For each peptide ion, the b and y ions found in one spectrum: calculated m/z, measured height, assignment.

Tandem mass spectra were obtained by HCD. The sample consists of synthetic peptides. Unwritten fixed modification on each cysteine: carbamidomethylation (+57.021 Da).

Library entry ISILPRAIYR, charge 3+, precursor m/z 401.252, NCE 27
175.119 3 y1
201.123 4 b2
314.207 1 b3
338.182 1 y2
339.706 1 y5++
388.232 5 y6++
444.774 8 y7++
451.266 1 y3
501.316 32 y8++
522.303 1 y4
544.832 100 y9++
751.482 1 b7
775.457 1 y6

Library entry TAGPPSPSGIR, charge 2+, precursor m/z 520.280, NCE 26
173.092 16 b2
175.119 9 y1
230.114 7 b3
327.166 5 b4
357.201 3 y7++
405.727 100 y8++
424.219 2 b5
434.238 56 y9++
469.756 5 y10++
529.309 13 y5
608.304 2 b7
616.341 6 y6
713.394 55 y7
810.447 8 y8
867.468 20 y9

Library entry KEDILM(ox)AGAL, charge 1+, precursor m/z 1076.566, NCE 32
132.102 2 y1
258.145 23 b2
331.198 8 y4
373.172 48 b3
478.233 17 y5
486.256 82 b4
591.317 17 y6
599.340 100 b5
746.375 44 b6
817.412 55 b7
874.434 33 b8
945.471 65 b9

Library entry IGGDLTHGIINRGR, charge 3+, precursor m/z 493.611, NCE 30
171.113 4 b2
175.119 1 y1
228.134 1 b3
232.140 1 y2
308.188 1 y5++
343.161 2 b4
393.241 3 y7++
456.245 6 b5
461.770 7 y8++
489.274 1 b10++
502.284 1 y4
512.294 9 y9++
568.836 16 y10++
615.369 1 y5
624.346 1 b12++
626.349 4 y11++
652.857 1 b13++
654.860 20 y12++
683.371 100 y13++
728.453 1 y6
751.373 1 b8
785.474 1 y7
864.457 1 b9
922.533 1 y8

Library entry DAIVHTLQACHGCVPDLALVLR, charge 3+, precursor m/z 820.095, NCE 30
175.119 19 y1
187.071 15 b2
288.203 3 y2
300.155 54 b3
399.224 5 b4
448.782 6 y8++
536.283 13 b5
571.393 5 y5
623.803 5 b11++
637.330 11 b6
652.314 12 b12++
675.372 16 y12++
684.477 26 y6
732.330 26 b13++
781.864 6 b14++
790.905 5 y14++
854.935 4 y15++
878.473 5 b8
896.556 100 y8
911.477 20 y16++
949.510 5 b9
962.001 52 y17++
995.625 15 y9
1030.530 76 y18++
1080.064 17 y19++
1109.541 6 b10
1155.655 14 y10
1212.677 35 y11
1349.736 5 y12

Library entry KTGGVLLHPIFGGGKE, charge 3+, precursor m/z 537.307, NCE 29
148.060 33 y1
230.150 10 b2
276.155 10 y2
287.171 7 b3
297.648 1 y6++
333.177 5 y3
344.193 1 b4
390.198 5 y4
402.716 100 y8++
403.748 62 b8++
443.261 5 b5
447.220 27 y5
452.274 7 b9++
471.246 17 y9++
508.816 20 b10++
527.788 5 y10++
556.345 9 b6
582.350 10 b11++
584.330 8 y11++
594.288 57 y6
610.861 3 b12++
633.864 2 y12++
639.372 11 b13++
662.375 5 y13++
667.883 36 b14++
669.429 40 b7
690.885 45 y14++
707.372 10 y7
731.930 10 b15++
741.409 69 y15++
804.425 69 y8
806.488 44 b8
941.484 11 y9
1016.625 1 b10
1054.568 4 y10
1167.652 3 y11

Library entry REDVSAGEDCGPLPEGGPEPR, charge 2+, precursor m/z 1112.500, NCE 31
175.119 28 y1
272.172 100 y2
286.151 11 b2
401.178 62 b3
500.246 6 b4
555.289 8 y5
587.278 5 b5
612.310 50 y6
658.315 4 b6
715.337 4 b7
838.405 16 y8
844.380 16 b8
959.406 91 b9
1105.564 12 y11
1119.437 8 b10
1176.459 5 b11
1265.594 82 y12
1380.621 15 y13
1386.595 18 b13
1566.685 3 y15
1612.691 22 b15
1637.722 4 y16
1669.712 4 b16
1724.754 6 y17
1823.823 19 y18
1952.829 19 b19

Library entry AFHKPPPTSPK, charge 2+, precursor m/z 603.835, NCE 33
244.166 12 y2
356.172 47 b3
484.267 27 b4
494.782 15 y9++
529.298 4 y5
626.351 12 y6
723.404 100 y7
851.499 19 y8

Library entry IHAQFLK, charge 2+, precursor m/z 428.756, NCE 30
147.113 100 y1
251.150 53 b2
260.197 45 y2
268.166 8 y4++
299.161 9 b5++
322.187 26 b3
450.246 44 b4
535.324 10 y4
597.314 32 b5
743.420 7 y6

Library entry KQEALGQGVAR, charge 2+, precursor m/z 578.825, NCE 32
175.119 12 y1
246.156 6 y2
257.161 12 b2
314.177 1 b6++
345.224 2 y3
386.203 8 b3
402.246 12 y4
457.241 5 b4
514.778 5 y10++
530.305 7 y5
570.325 57 b5
587.326 62 y6
627.346 1 b6
700.410 33 y7
755.405 2 b7
771.447 49 y8
812.426 1 b8
900.490 100 y9
911.495 2 b9
982.532 2 b10
1028.548 62 y10